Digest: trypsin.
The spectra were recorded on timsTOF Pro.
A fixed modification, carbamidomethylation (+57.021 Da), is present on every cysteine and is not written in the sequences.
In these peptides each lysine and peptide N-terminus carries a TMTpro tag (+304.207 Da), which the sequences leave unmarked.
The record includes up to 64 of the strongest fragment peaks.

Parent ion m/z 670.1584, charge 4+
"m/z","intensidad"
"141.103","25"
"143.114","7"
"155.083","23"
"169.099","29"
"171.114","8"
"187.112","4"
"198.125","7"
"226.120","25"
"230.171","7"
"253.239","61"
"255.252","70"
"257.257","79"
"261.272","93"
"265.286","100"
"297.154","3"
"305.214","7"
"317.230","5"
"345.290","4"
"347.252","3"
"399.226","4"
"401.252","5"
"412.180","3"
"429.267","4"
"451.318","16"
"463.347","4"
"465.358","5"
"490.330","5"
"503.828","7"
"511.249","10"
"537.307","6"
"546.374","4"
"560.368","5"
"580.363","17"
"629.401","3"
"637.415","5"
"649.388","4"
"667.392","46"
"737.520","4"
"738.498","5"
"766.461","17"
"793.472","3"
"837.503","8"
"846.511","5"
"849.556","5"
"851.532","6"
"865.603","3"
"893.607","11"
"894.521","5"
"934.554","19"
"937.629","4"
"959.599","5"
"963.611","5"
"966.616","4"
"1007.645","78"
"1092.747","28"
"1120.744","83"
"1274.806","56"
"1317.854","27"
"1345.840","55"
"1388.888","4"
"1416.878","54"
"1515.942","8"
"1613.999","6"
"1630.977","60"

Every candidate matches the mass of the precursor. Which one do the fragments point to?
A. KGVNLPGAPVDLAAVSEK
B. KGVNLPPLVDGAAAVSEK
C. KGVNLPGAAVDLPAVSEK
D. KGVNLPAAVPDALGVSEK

Answer: C
b and y ions matched to peaks: 11 for A, 9 for B, 15 for C and 8 for D.

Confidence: secure, 99%
Fragment assignments: 1120.74: b(5), 1007.65: b(4), 1630.98: b(11), 1274.81: b(7), 1345.84: b(8), 1416.88: b(9), 667.39: y(3), 1317.85: a(8), 226.12: PGA internal, 155.08: PG internal, 934.55: y(6), 766.46: y(4), 580.36: y(2), 451.32: y(1), 893.61: b(3), 511.25: PGAAVD internal, 1515.94: b(10), 837.50: y(5), 171.11: AV internal, 305.21: whole tag, 737.52: b(1), 399.23: AVDL internal, 1388.89: a(9), 649.39: y(3)-H2O, 865.60: a(3), 629.40: b(7)-NH3^2, 297.15: PGAA internal